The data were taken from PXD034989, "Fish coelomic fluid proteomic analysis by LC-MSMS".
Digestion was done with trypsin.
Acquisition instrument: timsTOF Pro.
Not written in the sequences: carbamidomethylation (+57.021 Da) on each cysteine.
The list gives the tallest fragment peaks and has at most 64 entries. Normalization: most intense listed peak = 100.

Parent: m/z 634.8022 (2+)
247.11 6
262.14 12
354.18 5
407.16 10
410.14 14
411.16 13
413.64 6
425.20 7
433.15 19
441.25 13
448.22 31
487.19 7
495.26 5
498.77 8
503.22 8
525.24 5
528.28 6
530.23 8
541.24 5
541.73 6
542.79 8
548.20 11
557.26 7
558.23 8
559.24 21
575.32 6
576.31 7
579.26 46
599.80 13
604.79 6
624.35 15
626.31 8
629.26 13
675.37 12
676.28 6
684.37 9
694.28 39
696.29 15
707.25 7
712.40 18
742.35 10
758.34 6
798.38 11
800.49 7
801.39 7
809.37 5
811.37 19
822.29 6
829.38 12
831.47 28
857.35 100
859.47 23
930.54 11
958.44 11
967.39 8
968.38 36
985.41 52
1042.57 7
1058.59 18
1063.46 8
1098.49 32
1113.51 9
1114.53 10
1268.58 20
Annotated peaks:
| m/z | ion |
|---|---|
| 262.14 | y2 |
| 407.16 | internal QYD |
| 410.14 | internal YDM |
| 433.15 | internal DMW |
| 448.22 | y3 |
| 541.24 | y8-NH3^2 |
| 575.32 | b5 |
| 579.26 | y4 |
| 676.28 | y5-H2O |
| 694.28 | y5 |
| 857.35 | y6 |
| 967.39 | y7-H2O |
| 968.38 | y7-NH3 |
| 985.41 | y7 |
| 1098.49 | y8 |
Peptide: GILQYDMWDK (confident, 99%)
Modifications: none
Calculated mass: 1267.5907 Da
Mass error: -0.7 ppm
Bond coverage: 7 of 9
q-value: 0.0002
Observed mass: 1267.590 Da
Order not fixed by the main ion series: G1-I2, D9-K10